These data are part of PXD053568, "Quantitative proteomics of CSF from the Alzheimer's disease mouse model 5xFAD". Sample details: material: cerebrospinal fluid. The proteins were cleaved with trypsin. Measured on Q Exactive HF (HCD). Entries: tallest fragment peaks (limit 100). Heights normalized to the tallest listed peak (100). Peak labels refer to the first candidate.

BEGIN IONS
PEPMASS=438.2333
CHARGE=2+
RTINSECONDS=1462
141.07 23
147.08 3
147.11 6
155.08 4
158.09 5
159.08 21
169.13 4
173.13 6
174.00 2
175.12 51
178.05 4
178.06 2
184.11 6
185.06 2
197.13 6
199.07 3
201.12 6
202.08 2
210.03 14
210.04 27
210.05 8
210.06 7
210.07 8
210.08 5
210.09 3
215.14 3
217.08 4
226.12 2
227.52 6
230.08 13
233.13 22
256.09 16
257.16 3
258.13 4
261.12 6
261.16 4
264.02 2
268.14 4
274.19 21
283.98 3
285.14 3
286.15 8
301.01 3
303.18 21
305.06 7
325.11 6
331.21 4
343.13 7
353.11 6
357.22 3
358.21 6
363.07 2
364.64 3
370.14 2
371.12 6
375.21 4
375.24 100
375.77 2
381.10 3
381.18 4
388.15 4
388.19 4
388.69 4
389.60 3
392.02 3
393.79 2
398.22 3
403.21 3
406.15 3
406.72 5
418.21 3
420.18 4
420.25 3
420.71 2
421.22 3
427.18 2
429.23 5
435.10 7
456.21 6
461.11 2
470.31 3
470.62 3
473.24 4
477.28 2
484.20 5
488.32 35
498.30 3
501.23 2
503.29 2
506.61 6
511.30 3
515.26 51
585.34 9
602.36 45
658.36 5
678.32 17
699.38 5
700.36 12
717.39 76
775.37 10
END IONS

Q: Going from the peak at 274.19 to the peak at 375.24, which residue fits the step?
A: Between the peaks lies a gap of 101.05, matching threonine (T), for which the residue mass is 101.05.

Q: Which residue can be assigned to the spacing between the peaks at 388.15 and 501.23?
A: The step is 113.08; leucine or isoleucine (L/I) has residue mass 113.08 and matches it.

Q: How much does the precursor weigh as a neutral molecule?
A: A neutral mass of 874.452 Da follows from (m/z − 1.00728) × 2.

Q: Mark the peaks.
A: y1 at 175.12, y2 at 274.19, y3 at 375.24, y4 at 488.32, y5 at 602.36, y6 at 717.39, b2 at 159.08, b4 at 388.15, b5 at 501.23, y1-NH3 at 158.09, y2-NH3 at 257.16, y3-H2O at 357.22, y3-NH3 at 358.21, y4-H2O at 470.31, y5-NH3 at 585.34, y6-H2O at 699.38, y6-NH3 at 700.36, b2-H2O at 141.07, b3-H2O at 256.09, b4-H2O at 370.14, b4-NH3 at 371.12, b5-NH3 at 484.20, a5 at 473.24, parent-H2O^2 at 429.23, TV-CO internal at 173.13, IT-H2O internal at 197.13, TD-H2O internal at 199.07, TV internal at 201.12, DN-CO internal at 202.08, IT internal at 215.14, TD internal at 217.08, DN internal at 230.08

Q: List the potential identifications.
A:
* GTDNITVR | confident, 99%

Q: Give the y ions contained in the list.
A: y1, y2, y3, y4, y5 and y6.

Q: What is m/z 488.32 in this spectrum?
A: The peak at m/z 488.32 is y4: the last 4 residues (ITVR), charge 1+.

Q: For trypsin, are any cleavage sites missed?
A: Missed cleavages: none.

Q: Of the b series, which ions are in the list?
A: b2, b4 and b5.